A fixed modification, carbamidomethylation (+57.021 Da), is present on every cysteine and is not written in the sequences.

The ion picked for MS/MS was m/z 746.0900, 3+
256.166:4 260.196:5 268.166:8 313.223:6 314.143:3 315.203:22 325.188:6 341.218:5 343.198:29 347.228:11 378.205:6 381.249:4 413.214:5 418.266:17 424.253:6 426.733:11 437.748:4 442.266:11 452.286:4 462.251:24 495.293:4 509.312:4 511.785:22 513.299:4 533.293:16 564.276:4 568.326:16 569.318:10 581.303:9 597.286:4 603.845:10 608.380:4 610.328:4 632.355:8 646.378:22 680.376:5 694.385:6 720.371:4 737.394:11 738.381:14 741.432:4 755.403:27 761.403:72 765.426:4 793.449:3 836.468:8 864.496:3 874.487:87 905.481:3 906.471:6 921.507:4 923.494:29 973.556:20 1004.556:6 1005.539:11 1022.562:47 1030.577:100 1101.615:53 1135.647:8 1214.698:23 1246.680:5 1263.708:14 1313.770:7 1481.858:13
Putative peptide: SVGVVANQPAVLAGVLDIDASIK, probability 99%
PTMs: none
Observed mass: 2235.248 Da
Fragment matches: 260.20 y2, 347.23 y3, 418.27 y4, 533.29 y5, 646.38 y6, 761.40 y7, 874.49 y8, 437.75 y8++, 973.56 y9, 1030.58 y10, 1101.62 y11, 1214.70 y12, 1313.77 y13, 1481.86 y15, 741.43 y15++, 343.20 b4, 442.27 b5, 513.30 b6, 755.40 b8, 923.49 b10, 1022.56 b11, 1135.65 b12, 1263.71 b14, 325.19 b4-H2O, 424.25 b5-H2O, 495.29 b6-H2O, 737.39 b8-H2O, 738.38 b8-NH3, 905.48 b10-H2O, 906.47 b10-NH3, 1004.56 b11-H2O, 1005.54 b11-NH3, 1246.68 b14-NH3, 315.20 a4, 256.17 int VGV, 268.17 int PAV, 341.22 int VLAG, 381.25 int PAVL, 413.21 int VANQ, 452.29 int PAVLA, 509.31 int PAVLAG

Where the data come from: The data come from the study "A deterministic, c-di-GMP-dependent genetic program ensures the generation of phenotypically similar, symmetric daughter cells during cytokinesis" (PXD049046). Biological source: Myxococcus xanthus. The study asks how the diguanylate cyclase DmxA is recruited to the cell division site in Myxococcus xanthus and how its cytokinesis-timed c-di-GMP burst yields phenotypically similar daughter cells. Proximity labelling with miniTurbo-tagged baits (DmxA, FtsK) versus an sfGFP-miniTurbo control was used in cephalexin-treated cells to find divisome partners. Experimental condition: material: cells; treatment: biotin 100 µM and cephalexin 35 µg/ml; time: 4 h; medium: 1% CTT liquid medium; extract: streptavidin enrichment of biotinylated proteins, on-bead tryptic digest. Digestion: trypsin. Tandem mass spectra were obtained on Orbitrap Exploris 480 by means of HCD fragmentation.